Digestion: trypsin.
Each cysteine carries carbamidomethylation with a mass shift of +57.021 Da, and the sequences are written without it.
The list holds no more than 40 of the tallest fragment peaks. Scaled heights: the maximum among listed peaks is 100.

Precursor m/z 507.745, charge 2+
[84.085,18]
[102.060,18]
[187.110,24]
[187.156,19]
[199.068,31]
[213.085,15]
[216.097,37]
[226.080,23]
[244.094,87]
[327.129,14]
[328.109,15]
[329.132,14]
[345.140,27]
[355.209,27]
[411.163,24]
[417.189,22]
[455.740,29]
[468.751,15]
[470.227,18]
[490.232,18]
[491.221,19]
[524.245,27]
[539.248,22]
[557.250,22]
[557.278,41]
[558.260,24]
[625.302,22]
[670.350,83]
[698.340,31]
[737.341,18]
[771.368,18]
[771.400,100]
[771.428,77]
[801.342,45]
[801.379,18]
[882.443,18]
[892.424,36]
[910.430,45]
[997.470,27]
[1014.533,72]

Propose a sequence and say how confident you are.
  NETLSDHAK [99%]

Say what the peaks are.
y3 355.209
y4 470.227
y5 557.278
y6 670.350
y7 771.400
b2 244.094
b3 345.140
y5-18 539.248
y8-18 882.443
b2-18 226.080
b3-18 327.129
b3-17 328.109
a2 216.097
internal-SDHA 411.163

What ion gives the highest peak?
m/z 771.400 corresponds to y7, i.e. the last 7 residues (TLSDHAK), charge 1+.